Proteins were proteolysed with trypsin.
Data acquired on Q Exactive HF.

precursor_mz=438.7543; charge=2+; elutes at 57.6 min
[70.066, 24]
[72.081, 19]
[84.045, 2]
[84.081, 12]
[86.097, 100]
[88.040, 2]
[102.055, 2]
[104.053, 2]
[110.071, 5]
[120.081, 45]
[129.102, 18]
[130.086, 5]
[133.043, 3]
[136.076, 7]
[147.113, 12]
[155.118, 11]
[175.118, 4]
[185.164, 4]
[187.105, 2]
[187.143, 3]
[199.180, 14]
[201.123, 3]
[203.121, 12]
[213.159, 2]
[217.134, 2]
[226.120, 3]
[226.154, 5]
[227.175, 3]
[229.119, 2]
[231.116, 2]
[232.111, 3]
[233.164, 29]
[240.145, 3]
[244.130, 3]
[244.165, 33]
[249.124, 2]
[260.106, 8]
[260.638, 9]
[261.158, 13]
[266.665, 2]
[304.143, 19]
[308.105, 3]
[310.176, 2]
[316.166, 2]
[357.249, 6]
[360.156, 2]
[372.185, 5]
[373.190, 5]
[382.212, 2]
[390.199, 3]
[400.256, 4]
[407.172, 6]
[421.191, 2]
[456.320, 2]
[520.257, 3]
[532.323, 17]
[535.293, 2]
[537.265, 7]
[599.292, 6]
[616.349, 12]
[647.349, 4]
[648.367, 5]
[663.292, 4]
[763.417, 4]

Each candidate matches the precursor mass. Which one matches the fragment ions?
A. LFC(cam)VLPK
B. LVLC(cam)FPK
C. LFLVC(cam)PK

(A)
Matches (b and y ions) = 10 for A, 5 for B and 6 for C.

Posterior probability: 99%
Explained peaks:
86.097 → imm. L/I
120.081 → imm. F
244.165 → y2
233.164 → a2
70.066 → imm. P
72.081 → imm. V
129.102 → y1-H2O
261.158 → b2
616.349 → y5
147.113 → y1
84.081 → imm. K-NH3
260.106 → internal C(cam)V
407.172 → internal FC(cam)V
357.249 → y3
226.154 → y2-H2O
373.190 → internal C(cam)VL
130.086 → y1-NH3
185.164 → internal VL-CO
763.417 → y6
520.257 → b4
133.043 → imm. C(cam)
232.111 → internal C(cam)V-CO
308.105 → internal FC(cam)
382.212 → y6 2+
456.320 → y4
421.191 → b3
213.159 → internal VL